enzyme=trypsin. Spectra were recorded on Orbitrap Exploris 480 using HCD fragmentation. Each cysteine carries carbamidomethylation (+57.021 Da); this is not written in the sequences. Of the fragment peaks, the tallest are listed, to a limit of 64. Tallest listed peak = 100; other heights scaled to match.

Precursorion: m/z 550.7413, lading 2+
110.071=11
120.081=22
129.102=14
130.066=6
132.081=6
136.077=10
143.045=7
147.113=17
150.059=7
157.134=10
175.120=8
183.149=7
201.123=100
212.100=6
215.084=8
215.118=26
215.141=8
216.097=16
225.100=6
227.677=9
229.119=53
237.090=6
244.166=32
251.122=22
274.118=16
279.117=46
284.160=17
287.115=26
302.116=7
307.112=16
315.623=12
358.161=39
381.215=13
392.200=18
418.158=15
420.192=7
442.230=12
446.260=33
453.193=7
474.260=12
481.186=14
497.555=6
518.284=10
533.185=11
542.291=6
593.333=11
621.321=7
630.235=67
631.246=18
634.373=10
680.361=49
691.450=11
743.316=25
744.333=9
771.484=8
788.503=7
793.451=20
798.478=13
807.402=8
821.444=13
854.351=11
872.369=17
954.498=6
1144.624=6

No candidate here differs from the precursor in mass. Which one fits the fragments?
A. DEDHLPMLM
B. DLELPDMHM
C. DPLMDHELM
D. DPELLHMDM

B
The b and y ions that match come to 1 for A, 10 for B, 1 for C and 2 for D.

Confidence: 0.99
Peak annotations: 150.059 is y1, 287.115 is y2, 418.158 is y3, 533.185 is y4, 630.235 is y5, 315.623 is y5^2+, 743.316 is y6, 872.369 is y7, 229.119 is b2, 358.161 is b3, 854.351 is y7-H2O, 201.123 is a2, 481.186 is internal PDMH, 110.071 is Imm-H